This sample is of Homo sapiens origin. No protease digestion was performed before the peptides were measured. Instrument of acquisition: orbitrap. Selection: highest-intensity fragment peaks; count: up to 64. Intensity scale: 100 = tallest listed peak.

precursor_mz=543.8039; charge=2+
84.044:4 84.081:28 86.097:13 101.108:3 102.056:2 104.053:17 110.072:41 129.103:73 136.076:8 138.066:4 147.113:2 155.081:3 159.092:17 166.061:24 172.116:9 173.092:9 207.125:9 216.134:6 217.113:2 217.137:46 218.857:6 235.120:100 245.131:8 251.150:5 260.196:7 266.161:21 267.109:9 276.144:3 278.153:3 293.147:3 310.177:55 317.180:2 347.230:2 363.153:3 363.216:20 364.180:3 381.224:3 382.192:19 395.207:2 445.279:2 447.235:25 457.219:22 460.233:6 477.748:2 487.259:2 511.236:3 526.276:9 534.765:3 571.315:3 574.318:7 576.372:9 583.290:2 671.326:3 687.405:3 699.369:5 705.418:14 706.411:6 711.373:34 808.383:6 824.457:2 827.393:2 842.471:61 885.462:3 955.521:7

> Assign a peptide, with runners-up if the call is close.
MLHEKTSKL
Confidence in the match: 0.99

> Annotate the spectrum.
260.196 (y2); 347.230 (y3); 576.372 (y5); 705.418 (y6); 842.471 (y7); 245.131 (b2); 382.192 (b3); 511.236 (b4); 827.393 (b7); 955.521 (b8); 687.405 (y6-H2O); 824.457 (y7-H2O); 364.180 (b3-H2O); 217.137 (a2); 317.180 (KTS internal); 395.207 (HEK internal); 445.279 (KTSK internal); 84.044 (imm(E-H2O)); 84.081 (imm(K-NH3)); 86.097 (imm(L/I)); 101.108 (imm(K)); 102.056 (imm(E)); 104.053 (imm(M)); 110.072 (imm(H))
Probable second peptide in the scan: EAWQRHKM, 2+, precursor 543.27. Ions: 278.153 (y2); 571.315 (y4); 671.326 (b5); 699.369 (y5); 808.383 (b6)